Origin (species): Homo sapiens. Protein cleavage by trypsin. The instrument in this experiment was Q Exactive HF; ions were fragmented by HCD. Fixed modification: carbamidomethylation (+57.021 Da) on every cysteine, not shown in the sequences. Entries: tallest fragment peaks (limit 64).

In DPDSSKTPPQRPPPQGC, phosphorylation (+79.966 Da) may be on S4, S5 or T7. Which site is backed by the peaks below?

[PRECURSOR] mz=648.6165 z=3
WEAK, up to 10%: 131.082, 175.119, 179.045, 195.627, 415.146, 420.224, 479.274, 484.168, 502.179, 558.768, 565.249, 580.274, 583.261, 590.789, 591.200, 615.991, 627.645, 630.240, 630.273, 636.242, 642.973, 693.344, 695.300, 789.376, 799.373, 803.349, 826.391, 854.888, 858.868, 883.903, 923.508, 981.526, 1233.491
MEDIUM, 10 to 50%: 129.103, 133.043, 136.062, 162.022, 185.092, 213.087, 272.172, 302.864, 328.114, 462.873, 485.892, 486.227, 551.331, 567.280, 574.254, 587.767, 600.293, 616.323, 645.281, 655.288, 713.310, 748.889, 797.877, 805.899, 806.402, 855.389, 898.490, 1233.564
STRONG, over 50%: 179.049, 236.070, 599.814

Placement on T7 fits b5 at 502.179 and b6 at 630.273; placement on S5 does not. Take b4 at 415.146, b5 at 502.179 and b6 at 630.273: this evidence fits T7 and not S4. It is on T7, making the peptide DPDSSKT[+79.9663]PPQRPPPQGC.

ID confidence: strong, 95%
Marked peaks:
179.049  y1 +C
236.070  y2 +G
655.288  y6
567.280  y10²⁺
213.087  b2 +DP
328.114  b3 +D
415.146  b4 +S
502.179  b5 +S
630.273  b6 +K
645.281  b11²⁺
854.888  b15²⁺
558.768  y10-NH3²⁺
484.168  b5-H2O
713.310  b7-H3PO4
693.344  b13-H3PO4²⁺
805.899  b15-H3PO4²⁺
185.092  a2
420.224  internal PPPQ
479.274  internal PPQR
133.043  imm C(cam)
806.402  b15-H3PO4²⁺ iso1
855.389  b15²⁺ iso1